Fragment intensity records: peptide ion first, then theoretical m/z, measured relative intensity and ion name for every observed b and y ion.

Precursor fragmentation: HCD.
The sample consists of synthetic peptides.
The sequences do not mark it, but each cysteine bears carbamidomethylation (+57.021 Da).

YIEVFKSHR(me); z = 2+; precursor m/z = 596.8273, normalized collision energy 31
189.135 (0.18) y1
271.164 (0.01) y4^2+
277.155 (0.46) b2
326.194 (0.06) y2
344.698 (0.09) y5^2+
394.232 (0.14) y6^2+
406.197 (0.47) b3
413.226 (0.31) y3
458.754 (0.46) y7^2+
505.266 (0.09) b4
515.296 (0.29) y8^2+
541.320 (0.35) y4
652.334 (0.02) b5
688.389 (0.79) y5
787.457 (0.45) y6
867.461 (0.01) b7
916.500 (1.00) y7
1004.520 (0.02) b8
1029.584 (0.04) y8

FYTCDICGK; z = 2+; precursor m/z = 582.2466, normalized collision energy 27
147.113 (0.02) y1
204.134 (0.06) y2
311.139 (0.22) b2
364.165 (0.11) y3
376.657 (0.02) y6^2+
412.187 (0.05) b3
427.181 (0.11) y7^2+
477.249 (0.07) y4
508.712 (0.07) y8^2+
592.276 (0.11) y5
752.307 (0.26) y6
853.354 (1.00) y7
1016.418 (0.13) y8

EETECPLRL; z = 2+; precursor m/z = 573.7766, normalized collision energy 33
249.674 (0.02) y4^2+
259.092 (0.13) b2
288.203 (0.16) y2
329.689 (0.07) y5^2+
360.140 (0.03) b3
401.287 (0.05) y3
489.183 (0.01) b4
498.340 (1.00) y4
658.370 (0.76) y5
787.413 (0.31) y6
888.461 (0.52) y7
1017.503 (0.03) y8

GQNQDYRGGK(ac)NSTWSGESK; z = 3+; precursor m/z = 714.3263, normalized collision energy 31
147.113 (0.05) y1
186.087 (0.32) b2
234.145 (0.18) y2
300.130 (0.03) b3
420.209 (0.11) y4
507.241 (0.21) y5
693.320 (0.25) y6
718.350 (0.12) y13^2+
794.368 (0.15) y7
799.882 (0.40) y14^2+
857.395 (0.38) y15^2+
862.380 (0.03) b7
881.400 (0.13) y8
921.424 (0.24) y16^2+
976.423 (0.02) b9
978.446 (1.00) y17^2+
995.443 (0.10) y9
1146.529 (0.02) b10

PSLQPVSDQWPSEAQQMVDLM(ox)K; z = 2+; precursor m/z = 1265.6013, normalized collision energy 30
147.113 (0.05) y1
185.092 (0.20) b2
294.148 (0.29) y2
298.176 (0.28) b3
407.232 (0.08) y3
426.235 (1.00) b4
522.259 (0.33) y4
523.287 (0.04) b5
621.328 (0.17) y5
622.356 (0.24) b6
752.368 (0.09) y6
824.415 (0.21) b8
952.473 (0.19) b9
1052.988 (0.18) y18^2+
1138.553 (0.25) b10
1392.650 (0.67) y12
1578.729 (0.06) y13

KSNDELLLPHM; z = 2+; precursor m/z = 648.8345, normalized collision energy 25
150.058 (0.06) y1
216.134 (0.03) b2
287.117 (0.20) y2
330.177 (0.01) b3
384.170 (1.00) y3
445.204 (0.09) b4
457.253 (0.02) b8^2+
497.254 (0.17) y4
505.779 (0.02) b9^2+
574.309 (0.67) b10^2+
610.338 (0.06) y5
687.331 (0.07) b6
723.422 (0.06) y6
800.415 (0.18) b7
852.465 (0.05) y7
913.499 (0.57) b8
967.492 (0.01) y8
1010.552 (0.08) b9
1081.535 (0.03) y9
1147.611 (0.03) b10
1168.567 (0.10) y10